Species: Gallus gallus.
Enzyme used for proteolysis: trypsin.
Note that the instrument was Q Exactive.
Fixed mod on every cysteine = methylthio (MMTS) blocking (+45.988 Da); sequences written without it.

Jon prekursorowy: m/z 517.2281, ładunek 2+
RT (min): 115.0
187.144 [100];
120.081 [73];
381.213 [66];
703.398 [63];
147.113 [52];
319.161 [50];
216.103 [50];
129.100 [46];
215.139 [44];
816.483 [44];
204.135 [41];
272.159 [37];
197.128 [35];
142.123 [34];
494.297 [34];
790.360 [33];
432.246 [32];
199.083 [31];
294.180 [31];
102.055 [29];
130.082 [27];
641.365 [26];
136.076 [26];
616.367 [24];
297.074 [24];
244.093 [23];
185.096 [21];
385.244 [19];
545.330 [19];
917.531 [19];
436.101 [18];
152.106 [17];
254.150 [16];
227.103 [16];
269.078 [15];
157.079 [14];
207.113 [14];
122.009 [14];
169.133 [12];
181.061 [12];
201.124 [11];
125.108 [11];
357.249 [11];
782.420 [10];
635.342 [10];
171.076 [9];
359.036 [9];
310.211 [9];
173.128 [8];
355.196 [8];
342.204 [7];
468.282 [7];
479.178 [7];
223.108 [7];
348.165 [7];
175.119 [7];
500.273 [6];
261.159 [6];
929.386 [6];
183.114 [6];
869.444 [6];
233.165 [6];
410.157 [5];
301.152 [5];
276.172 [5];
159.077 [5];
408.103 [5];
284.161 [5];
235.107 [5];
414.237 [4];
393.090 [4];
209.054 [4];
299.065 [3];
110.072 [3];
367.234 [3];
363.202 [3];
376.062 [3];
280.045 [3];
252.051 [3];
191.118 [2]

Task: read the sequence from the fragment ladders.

For the precursor at m/z 517.2281 in charge state 2+, the neutral mass is 1032.442 Da.

Here is the y series, read from the C-terminus and starting from water plus a proton (19.018):
y1 147.113: +128.095 = K
y2 294.180: +147.067 = F
y3 381.213: +87.033 = S
y4 494.297: +113.084 = L/I
y5 641.365: +147.068 = F
y6 790.360: +148.995 = C(+45.99)
What is left from the last y ion to MH+: 243.09 = possibly D + Q, or E + N, or G + W

Stepping through the b ions from the N-terminus, beginning from a proton (1.007):
b2 244.093: +243.086 = possibly D + Q, or E + N, or G + W
b3 393.090: +148.997 = C(+45.99)

So far the sequence reads [gap 243.086]CFLSFK, with masses in place of the unread parts. Read L as L or I.

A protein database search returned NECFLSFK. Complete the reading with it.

The gap of 243.086 is NE, calculated 243.086.
Calculated mass 1032.441 Da; observed 1032.442 Da.

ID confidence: secure
Fragment ions: y1 at 147.11, y2 at 294.18, y3 at 381.21, y4 at 494.30, y5 at 641.37, y6 at 790.36, b2 at 244.09, b3 at 393.09, y2-H2O at 276.17, y3-H2O at 363.20, b3-NH3 at 376.06, internal-CFL at 410.16, imm E at 102.06, imm F at 120.08
Likely interfering peptide: LTLSALIDGK (2+), giving y2 at 204.14, b2 at 215.14, y3 at 319.16, y4 at 432.25, y5 at 545.33, y6 at 616.37, y7 at 703.40, y8 at 816.48, y9 at 917.53